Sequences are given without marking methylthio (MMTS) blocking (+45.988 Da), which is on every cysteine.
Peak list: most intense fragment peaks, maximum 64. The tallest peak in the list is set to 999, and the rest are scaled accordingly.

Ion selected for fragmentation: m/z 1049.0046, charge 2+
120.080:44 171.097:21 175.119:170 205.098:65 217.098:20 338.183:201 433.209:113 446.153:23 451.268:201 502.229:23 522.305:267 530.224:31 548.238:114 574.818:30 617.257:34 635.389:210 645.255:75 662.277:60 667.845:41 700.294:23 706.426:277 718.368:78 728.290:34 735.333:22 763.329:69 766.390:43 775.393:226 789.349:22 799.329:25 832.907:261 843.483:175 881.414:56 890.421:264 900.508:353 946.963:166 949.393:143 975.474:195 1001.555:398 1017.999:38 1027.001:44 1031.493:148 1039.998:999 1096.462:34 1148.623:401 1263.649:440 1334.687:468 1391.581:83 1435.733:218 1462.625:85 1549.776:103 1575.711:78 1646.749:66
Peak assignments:
* 1039.998 = parent-H2O²⁺
* 1334.687 = y12
* 1263.649 = y11
* 1148.623 = y10
* 1001.555 = y9
* 900.508 = y8
* 706.426 = y6
* 522.305 = y4
* 890.421 = y16²⁺
* 832.907 = y15²⁺
* 775.393 = y14²⁺
* 1435.733 = y13
* 635.389 = y5
* 451.268 = y3
* 338.183 = y2
* 975.474 = y18²⁺
* 843.483 = y7
* 175.119 = y1
* 946.963 = y17²⁺
* 949.393 = b9
* 548.238 = b5
* 433.209 = b4
* 1549.776 = y14
* 1462.625 = b14
* 1391.581 = b13
* 718.368 = y13²⁺
* 1575.711 = b15
* 645.255 = b6-NH3
* 763.329 = b7
* 1646.749 = b16
* 205.098 = b2
* 662.277 = b6
* 881.414 = y16-H2O²⁺
* 120.080 = F immonium
* 766.390 = y14-H2O²⁺
* 667.845 = y12²⁺
* 1096.462 = b10
* 530.224 = b5-H2O
* 574.818 = y10²⁺
* 446.153 = int DDNT
* 735.333 = a7
Assignment: FGLDDNTADFTGHALALYR
Probability: 99%
Calculated monoisotopic mass: 2095.9963 Da
Bond coverage: 18 of 18
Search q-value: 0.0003
Order taken from the database: none

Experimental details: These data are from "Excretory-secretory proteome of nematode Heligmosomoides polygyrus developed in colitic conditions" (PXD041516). Organism: Heligmosomoides polygyrus bakeri. Sample details: material: excretory-secretory products; time: L4 stage (6 days post infection). The digestion used trypsin. Tandem mass spectra were obtained on LTQ Orbitrap Elite.